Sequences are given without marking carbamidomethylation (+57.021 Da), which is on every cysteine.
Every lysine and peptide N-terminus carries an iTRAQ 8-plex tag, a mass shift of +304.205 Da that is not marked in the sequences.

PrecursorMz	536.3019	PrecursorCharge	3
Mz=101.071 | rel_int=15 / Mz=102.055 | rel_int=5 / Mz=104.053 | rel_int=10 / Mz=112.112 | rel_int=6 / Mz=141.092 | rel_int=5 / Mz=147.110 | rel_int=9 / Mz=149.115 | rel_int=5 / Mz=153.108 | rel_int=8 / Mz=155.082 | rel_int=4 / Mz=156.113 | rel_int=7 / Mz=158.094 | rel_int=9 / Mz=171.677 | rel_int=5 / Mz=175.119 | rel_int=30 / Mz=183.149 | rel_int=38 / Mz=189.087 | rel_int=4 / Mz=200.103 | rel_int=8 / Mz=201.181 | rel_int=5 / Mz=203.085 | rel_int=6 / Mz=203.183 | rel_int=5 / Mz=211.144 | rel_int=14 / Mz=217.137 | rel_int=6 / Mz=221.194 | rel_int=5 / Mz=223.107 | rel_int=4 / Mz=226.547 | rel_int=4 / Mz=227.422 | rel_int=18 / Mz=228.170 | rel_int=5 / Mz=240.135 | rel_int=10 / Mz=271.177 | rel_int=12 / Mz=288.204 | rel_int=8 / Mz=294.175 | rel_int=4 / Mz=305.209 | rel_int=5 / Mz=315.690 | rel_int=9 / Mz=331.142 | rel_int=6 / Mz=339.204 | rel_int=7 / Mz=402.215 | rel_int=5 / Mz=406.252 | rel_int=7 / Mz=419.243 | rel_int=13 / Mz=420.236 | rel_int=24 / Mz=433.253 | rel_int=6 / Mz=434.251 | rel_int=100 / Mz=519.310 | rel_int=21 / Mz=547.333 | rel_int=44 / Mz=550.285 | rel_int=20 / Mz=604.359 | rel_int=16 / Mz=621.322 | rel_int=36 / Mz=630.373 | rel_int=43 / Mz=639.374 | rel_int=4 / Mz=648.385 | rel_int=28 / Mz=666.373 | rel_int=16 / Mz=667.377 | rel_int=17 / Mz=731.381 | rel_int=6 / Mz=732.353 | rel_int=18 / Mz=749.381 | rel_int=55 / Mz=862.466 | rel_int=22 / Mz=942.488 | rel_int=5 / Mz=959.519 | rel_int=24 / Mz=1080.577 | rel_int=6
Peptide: ELTPLQAMMLR
Probability correct: 99%
Modifications: only the fixed ones; Formula: C63[13C]7H123N18[15N]O19S2; Explained intensity: 64%; Bonds covered: 9 of 10; Order taken from the database: L2-T3
Peak labels: Imm-Q at 101.071; Imm-E at 102.055; Imm-M at 104.053; y1-NH3 at 158.094; y1 at 175.119; PL-CO internal at 183.149; QA internal at 200.103; AM internal at 203.085; PL internal at 211.144; y2-NH3 at 271.177; y2 at 288.204; QAM internal at 331.142; PLQ internal at 339.204; y3-NH3 at 402.215; y3 at 419.243; b1 at 434.251; y4 at 550.285; y5 at 621.322; b3-H2O at 630.373; b3 at 648.385; y6-NH3 at 732.353; y6 at 749.381; y7 at 862.466; y8-NH3 at 942.488; y8 at 959.519

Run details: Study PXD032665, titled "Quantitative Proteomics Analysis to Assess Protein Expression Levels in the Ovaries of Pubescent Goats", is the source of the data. Species of origin: Capra hircus. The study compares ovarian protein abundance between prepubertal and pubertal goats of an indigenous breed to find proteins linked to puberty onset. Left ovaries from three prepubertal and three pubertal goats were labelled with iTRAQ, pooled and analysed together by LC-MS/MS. Recorded for this sample: strain: Anhui white goat; material: ovary; itraq mix: prepubertal and pubertal ovaries. Proteins were digested with trypsin. Which instrument? Q Exactive HF.